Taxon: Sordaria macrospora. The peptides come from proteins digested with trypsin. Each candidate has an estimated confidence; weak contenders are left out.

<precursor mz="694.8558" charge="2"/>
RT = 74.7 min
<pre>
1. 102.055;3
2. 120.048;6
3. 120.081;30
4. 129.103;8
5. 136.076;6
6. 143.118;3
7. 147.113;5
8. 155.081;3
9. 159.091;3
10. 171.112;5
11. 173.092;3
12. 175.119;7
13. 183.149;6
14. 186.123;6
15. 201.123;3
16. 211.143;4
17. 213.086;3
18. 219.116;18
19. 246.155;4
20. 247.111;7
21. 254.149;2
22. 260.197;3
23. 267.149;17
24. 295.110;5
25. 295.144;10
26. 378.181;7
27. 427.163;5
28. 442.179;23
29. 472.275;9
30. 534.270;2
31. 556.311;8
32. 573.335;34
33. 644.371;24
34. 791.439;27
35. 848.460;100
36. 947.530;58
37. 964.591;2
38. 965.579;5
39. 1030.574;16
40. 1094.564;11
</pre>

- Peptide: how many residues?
  It has 12 residues.

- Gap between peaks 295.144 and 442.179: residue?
  They sit 147.035 apart, and that matches methionine (M) with oxidation (residue mass 147.035).

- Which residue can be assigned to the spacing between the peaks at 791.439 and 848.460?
  Peak-to-peak difference 57.021; matches glycine (G), residue mass 57.021.

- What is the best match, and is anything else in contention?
  - FFM[+15.9949]VGFAPLTSR	near certain

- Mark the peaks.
  imm F (120.081), y1 (175.119), int. PL-CO (183.149), int. PL (211.143), int. M[+15.9949]V-CO (219.116), int. M[+15.9949]V (247.111), a2 (267.149), int. FM[+15.9949] (295.110), b2 (295.144), b3-CH4SO (378.181), b3 (442.179), b5-CH4SO (534.270), y5-NH3 (556.311), y5 (573.335), y6 (644.371), y7 (791.439), y8 (848.460), y9 (947.530), y10 (1094.564)

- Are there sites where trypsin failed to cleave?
  No missed cleavages.

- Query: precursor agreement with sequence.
  The deviation from the calculated m/z of 694.8552 is +0.9 ppm.

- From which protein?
  Tubulin beta chain (SMACR_00640, A0A8S8ZB69), residues 219 to 230 (shared; other genes: 2).

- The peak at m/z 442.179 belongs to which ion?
  The ion b3 accounts for m/z 442.179: the first 3 residues (FFM), charge 1+.